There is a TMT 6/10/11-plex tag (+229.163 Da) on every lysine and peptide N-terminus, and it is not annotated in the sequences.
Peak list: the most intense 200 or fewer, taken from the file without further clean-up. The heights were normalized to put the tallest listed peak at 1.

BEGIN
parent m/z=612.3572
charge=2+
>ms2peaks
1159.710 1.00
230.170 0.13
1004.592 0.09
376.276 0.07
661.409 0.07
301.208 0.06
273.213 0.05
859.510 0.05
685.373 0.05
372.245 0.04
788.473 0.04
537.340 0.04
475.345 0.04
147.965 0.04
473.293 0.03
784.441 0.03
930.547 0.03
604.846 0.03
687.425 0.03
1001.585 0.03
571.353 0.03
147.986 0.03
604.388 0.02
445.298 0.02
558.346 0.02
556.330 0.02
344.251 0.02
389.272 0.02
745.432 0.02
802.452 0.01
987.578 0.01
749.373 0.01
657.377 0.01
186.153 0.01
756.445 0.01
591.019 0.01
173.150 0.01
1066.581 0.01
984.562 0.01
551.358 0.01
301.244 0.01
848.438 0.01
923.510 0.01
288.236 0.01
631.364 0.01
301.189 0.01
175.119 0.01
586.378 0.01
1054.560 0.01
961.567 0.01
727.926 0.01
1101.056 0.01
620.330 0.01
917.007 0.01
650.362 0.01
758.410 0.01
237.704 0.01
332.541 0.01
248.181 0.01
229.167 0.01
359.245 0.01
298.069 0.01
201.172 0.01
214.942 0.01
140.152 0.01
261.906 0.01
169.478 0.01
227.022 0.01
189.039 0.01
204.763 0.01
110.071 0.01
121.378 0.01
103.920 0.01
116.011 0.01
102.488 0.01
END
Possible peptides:
  AATM[+15.9949]EVK: 0.99
Modified residues: oxidation on M4
Formula: C47[13C]8H96N10[15N]2O16S
Intensity explained: 31%
Bond coverage: 6 of 6
Observed mass: 1222.700 Da
Fragment assignments:
tag ion 230.170
a(1) 273.213
b(1) 301.208
a(2) 344.251
b(2) 372.245
y(1) 376.276
a(3) 445.298
b(3) 473.293
y(2) 475.345
b(4)-CH4SO 556.330
y(3)-H2O 586.378
y(3) 604.388
b(4) 620.330
b(5)-CH4SO 685.373
y(4)-CH4SO 687.425
b(5) 749.373
b(6)-CH4SO 784.441
y(5)-CH4SO 788.473
b(6) 848.438
y(6)-CH4SO 859.510
y(6) 923.510

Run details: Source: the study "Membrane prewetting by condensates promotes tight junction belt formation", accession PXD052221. The biological source of the sample is Canis lupus familiaris. Sample conditions: strain: MDCK-II. Proteins were proteolysed with trypsin. Instrument: Orbitrap Fusion Lumos.